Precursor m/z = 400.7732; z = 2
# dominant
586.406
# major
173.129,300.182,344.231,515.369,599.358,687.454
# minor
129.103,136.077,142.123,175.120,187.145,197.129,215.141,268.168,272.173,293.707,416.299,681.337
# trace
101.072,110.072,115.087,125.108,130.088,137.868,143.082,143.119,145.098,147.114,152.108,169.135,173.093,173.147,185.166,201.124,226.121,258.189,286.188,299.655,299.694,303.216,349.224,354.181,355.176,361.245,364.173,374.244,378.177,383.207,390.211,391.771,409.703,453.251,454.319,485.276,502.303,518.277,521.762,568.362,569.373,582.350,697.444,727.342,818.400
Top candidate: LTAVIKR
Confidence: 99%
Close rivals: none
Modifications: none
Calculated mass: 799.5280 Da
Explained intensity: 50%
Bonds covered: 6 of 6
Source protein: D21 class N6 adenine-specific DNA methyltransferase signature (DEACI_1510, A0A8S0XW80)
Species: Acididesulfobacillus acetoxydans
Precursor neutral mass: 799.532 Da
Annotation: 175.120: y1, 303.216: y2, 416.299: y3, 515.369: y4, 258.189: y4^2, 586.406: y5, 293.707: y5^2, 687.454: y6, 344.231: y6^2, 215.141: b2, 286.188: y2-NH3, 197.129: b2-H2O, 268.168: b3-H2O, 187.145: a2, 391.771: parent-H2O^2, 145.098: internal TA-CO, 173.093: internal TA

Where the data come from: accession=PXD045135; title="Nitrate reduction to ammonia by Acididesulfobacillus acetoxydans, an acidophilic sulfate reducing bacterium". Source organism: Acididesulfobacillus acetoxydans. Recorded for this sample: strain: DSM 29876; material: cells; medium: anoxic basal medium with glycerol and yeast extract; time: mid-exponential phase; treatment: nitrate as electron acceptor (20 mM nitrate). Digest: trypsin. Fragmentation: HCD; instrument: Orbitrap Exploris 480.